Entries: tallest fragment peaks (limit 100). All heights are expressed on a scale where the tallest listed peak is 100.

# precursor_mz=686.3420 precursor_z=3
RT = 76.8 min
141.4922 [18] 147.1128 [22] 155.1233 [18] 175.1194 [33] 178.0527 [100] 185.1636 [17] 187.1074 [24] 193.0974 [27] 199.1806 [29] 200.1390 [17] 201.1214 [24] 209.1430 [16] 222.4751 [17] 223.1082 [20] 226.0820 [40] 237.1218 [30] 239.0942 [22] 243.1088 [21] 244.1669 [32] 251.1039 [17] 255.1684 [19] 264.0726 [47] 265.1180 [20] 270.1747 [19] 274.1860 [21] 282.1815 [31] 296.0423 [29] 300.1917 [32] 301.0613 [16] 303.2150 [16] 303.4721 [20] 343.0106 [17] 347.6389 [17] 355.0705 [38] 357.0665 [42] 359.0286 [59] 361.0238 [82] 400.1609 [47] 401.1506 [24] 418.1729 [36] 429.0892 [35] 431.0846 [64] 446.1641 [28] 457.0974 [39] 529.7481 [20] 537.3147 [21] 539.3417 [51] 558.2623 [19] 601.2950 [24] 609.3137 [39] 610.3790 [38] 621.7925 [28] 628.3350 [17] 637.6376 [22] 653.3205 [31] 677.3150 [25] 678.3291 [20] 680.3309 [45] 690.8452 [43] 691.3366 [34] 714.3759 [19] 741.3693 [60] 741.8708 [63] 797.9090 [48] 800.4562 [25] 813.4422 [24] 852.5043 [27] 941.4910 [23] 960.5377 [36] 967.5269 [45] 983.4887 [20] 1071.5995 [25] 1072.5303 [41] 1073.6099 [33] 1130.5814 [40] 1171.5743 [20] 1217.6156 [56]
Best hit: QNGYLTYSYDELAHVRK
Assignment confidence: 0.99
Modifications: none | Calculated monoisotopic mass: 2056.0014 Da | Share of listed intensity explained: 31% | Cleavages seen: 12 of 16 | Protein's organism: Bacillus atrophaeus | Order not fixed by the main ion series: Q1-N2, G3-Y4, E11-L12, H14-V15
Fragment ions: y(1) at 147.1128 | y(2) at 303.2150 | y(4) at 539.3417 | y(4)++ at 270.1747 | y(5) at 610.3790 | y(7) at 852.5043 | y(8) at 967.5269 | y(9) at 1130.5814 | y(10) at 1217.6156 | y(10)++ at 609.3137 | y(11)++ at 690.8452 | y(12)++ at 741.3693 | y(13)++ at 797.9090 | b(2) at 243.1088 | b(6) at 677.3150 | b(2)-NH3 at 226.0820 | b(4)-NH3 at 446.1641 | b(5)-H2O at 558.2623 | precursor-H2O+++ at 680.3309 | y(12)++ 13C at 741.8708

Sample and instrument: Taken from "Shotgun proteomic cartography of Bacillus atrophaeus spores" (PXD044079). The analysed material came from Bacillus atrophaeus ATCC 9372. Sample conditions: strain: ATCC 9372; material: spores; extract: SDS-PAGE single band, trypsin digest. The proteins had been digested by trypsin. Measurements were performed with Q Exactive HF as the instrument.